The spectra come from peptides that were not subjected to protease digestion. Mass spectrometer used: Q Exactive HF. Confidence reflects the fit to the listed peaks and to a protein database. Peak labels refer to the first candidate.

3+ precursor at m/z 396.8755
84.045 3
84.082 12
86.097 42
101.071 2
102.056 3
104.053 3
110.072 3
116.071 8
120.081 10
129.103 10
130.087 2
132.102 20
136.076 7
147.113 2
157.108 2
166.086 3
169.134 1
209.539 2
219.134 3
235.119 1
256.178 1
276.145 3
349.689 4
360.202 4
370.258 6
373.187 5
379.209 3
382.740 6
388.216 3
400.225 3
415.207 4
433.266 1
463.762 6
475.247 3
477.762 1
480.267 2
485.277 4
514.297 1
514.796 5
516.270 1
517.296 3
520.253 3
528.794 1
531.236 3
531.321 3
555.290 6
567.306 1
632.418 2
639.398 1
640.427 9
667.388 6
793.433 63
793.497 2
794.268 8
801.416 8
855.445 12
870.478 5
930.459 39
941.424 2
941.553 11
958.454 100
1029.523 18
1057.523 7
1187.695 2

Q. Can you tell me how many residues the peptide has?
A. 9 residues in total.

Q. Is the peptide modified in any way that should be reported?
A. Negative.

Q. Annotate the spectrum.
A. 132.102 is y1, 349.689 is b5^2, 415.207 is b6^2, 958.454 is b7, 1057.523 is b8, 941.424 is b7-NH3, 930.459 is a7, 1029.523 is a8, 84.045 is immonium E-H2O, 86.097 is immonium L/I, 101.071 is immonium Q, 102.056 is immonium E, 104.053 is immonium M

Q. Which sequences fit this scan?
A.
* RQREQMEVL	strong